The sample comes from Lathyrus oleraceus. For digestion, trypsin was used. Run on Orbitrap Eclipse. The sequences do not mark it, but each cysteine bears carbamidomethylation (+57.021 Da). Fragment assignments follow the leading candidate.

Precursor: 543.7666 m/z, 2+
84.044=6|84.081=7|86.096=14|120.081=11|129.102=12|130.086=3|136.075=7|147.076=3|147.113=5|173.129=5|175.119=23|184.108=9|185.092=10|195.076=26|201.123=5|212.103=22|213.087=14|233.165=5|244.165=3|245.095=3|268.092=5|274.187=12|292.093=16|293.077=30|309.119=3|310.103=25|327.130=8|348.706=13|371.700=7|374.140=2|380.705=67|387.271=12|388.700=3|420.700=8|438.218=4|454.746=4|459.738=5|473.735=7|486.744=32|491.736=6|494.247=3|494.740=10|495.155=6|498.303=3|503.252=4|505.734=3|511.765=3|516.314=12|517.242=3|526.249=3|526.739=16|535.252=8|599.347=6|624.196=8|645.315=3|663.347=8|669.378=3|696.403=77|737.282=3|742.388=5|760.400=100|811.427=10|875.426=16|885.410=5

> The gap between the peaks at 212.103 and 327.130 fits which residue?
The gap equals 115.027 and corresponds to aspartate (D), which has a residue mass of 115.027.

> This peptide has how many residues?
9 amino acid residues.

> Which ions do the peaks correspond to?
175.119: y1, 274.187: y2, 387.271: y3, 516.314: y4, 663.347: y5, 760.400: y6, 380.705: y6^2+, 875.426: y7, 438.218: y7^2+, 486.744: y8^2+, 212.103: b2, 327.130: b3, 498.303: y4-18, 599.347: y5-64, 696.403: y6-64, 742.388: y6-18, 348.706: y6-64^2+, 371.700: y6-18^2+, 811.427: y7-64, 454.746: y8-64^2+, 195.076: b2-17, 309.119: b3-18, 310.103: b3-17, 184.108: a2, 511.765: precursor-64^2+, 535.252: precursor-17^2+, 185.092: internal-PD-28, 213.087: internal-PD, 245.095: internal-PM[Oxidation], 374.140: internal-PM[Oxidation]E, 84.044: Imm-E-18, 86.096: Imm-L/I

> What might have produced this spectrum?
NPDPM[Oxidation]ELVR
Chance of being right: 0.99

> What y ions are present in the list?
y1, y2, y3, y4, y5, y6, y7 and y8.

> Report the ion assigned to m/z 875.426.
For m/z 875.426, the assignment is y7: the last 7 residues (DPMELVR), charge 1+.

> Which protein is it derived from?
argininosuccinate lyase (KIW84_051596, A0A9D5AG87, Pisum sativum), residues 359 to 367; the same sequence is also encoded elsewhere (other genes: 9).